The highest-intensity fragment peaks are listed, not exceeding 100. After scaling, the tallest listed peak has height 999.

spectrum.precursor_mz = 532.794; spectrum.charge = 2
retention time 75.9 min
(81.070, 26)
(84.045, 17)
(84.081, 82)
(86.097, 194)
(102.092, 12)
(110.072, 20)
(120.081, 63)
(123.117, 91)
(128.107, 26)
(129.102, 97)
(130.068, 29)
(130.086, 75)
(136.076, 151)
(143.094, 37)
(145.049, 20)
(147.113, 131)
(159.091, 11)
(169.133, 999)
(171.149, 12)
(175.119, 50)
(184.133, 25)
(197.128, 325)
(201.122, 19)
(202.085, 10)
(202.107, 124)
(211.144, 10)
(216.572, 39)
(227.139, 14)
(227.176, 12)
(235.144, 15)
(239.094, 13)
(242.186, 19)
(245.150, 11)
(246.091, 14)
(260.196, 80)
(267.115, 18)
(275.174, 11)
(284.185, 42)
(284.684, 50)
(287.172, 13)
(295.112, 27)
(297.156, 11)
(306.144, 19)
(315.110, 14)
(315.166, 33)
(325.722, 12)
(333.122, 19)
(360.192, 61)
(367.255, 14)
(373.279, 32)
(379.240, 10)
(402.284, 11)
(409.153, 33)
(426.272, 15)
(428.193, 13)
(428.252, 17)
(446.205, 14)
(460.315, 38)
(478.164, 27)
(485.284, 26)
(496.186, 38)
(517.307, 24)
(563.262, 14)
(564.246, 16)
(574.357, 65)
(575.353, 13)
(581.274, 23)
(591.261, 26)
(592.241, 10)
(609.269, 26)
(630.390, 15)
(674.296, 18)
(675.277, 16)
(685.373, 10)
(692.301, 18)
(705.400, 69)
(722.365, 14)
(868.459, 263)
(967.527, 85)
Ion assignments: imm K-NH3 = 84.081; imm L/I = 86.097; y1-H2O = 129.102; y1-NH3 = 130.086; imm Y = 136.076; y1 = 147.113; a2 = 169.133; b2 = 197.128; int SL = 201.122; int LL = 227.176; y2-H2O = 242.186; int MN = 246.091; y2 = 260.196; int YM-CO = 267.115; int YM = 295.112; int NSL-H2O = 297.156; int MNS-H2O = 315.110; int NSL = 315.166; int MNS = 333.122; b3 = 360.192; y3 = 373.279; int YMN = 409.153; int NSLL = 428.252; int MNSL = 446.205; y4 = 460.315; int YMNS = 496.186; y5 = 574.357; b6-H2O = 674.296; b6-NH3 = 675.277; b6 = 692.301; y6 = 705.400; y7 = 868.459; y8 = 967.527
Peptide candidates:
- PVYMNSLLK	0.99
Modifications: none | Calculated mass: 1063.5736 Da | Explained intensity: 73% | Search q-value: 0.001 | Protein: SEC24 homolog D, COPII coat complex component (Sec24d, Q6NXL1) | Protein positions: 843-851 | Neutral mass: 1063.573 Da | Peptide ends: one end was not made by the enzyme

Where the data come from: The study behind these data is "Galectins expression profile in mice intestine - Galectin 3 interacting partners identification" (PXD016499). Sample species: Mus musculus. Sample details: strain: C57BL/6; material: jejunum enterocytes. The digesting enzyme was trypsin. Acquired with HCD fragmentation.